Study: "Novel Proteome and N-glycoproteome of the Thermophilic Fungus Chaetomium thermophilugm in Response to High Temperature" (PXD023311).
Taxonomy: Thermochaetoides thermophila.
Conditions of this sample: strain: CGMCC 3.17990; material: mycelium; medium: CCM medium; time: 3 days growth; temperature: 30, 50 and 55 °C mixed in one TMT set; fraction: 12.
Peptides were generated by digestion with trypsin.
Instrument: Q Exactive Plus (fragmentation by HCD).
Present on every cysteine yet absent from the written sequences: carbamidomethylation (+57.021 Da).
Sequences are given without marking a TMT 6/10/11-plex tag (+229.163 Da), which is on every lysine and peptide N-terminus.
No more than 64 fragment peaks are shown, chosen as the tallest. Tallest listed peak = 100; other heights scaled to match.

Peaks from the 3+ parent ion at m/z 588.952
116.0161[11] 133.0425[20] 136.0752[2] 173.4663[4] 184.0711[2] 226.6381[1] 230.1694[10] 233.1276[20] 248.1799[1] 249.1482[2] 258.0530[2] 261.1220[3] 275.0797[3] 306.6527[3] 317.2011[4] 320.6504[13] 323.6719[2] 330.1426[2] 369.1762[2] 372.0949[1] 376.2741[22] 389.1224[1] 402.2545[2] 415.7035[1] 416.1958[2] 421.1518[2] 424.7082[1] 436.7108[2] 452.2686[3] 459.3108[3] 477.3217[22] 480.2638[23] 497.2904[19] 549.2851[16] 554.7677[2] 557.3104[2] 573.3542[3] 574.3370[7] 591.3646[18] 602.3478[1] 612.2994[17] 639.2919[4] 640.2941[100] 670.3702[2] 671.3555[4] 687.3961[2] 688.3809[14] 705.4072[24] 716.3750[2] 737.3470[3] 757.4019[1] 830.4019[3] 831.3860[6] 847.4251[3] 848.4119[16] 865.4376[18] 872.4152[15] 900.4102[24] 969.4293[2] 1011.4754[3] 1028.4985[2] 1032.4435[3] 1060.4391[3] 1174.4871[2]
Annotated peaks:
* 376.2741 = y1 +K
* 477.3217 = y2 +T
* 591.3646 = y3 +N
* 705.4072 = y4 +N
* 865.4376 = y5 +C
* 1028.4985 = y6 +Y
* 317.2011 = b1 +S
* 480.2638 = b2 +Y
* 640.2941 = b3 +C
* 737.3470 = b4 +P
* 900.4102 = b5 +Y
* 1060.4391 = b6 +C
* 1174.4871 = b7 +N
* 459.3108 = y2-18
* 573.3542 = y3-18
* 574.3370 = y3-17
* 687.3961 = y4-18
* 688.3809 = y4-17
* 847.4251 = y5-18
* 848.4119 = y5-17
* 424.7082 = y5-17^2
* 1011.4754 = y6-17
* 554.7677 = y7-17^2
* 452.2686 = a2
* 612.2994 = a3
* 872.4152 = a5
* 1032.4435 = a6
* 233.1276 = int PY-28
* 261.1220 = int PY
* 275.0797 = int CN
* 330.1426 = int NNT
* 389.1224 = int CNN
* 421.1518 = int YCP
* 133.0425 = C(cam) immonium
* 136.0752 = Y immonium
* 230.1694 = whole tag
Peptide matches:
1. SYCPYCNNTK (very high)
Monoisotopic mass: 1763.8377 Da
Matched intensity: 78%
Backbone bonds with an ion: 9 of 9
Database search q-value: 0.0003
From protein: Glutaredoxin domain-containing protein (CTHT_0068860, G0SH63)
Residues: 23-32
Stretches of unproven order: none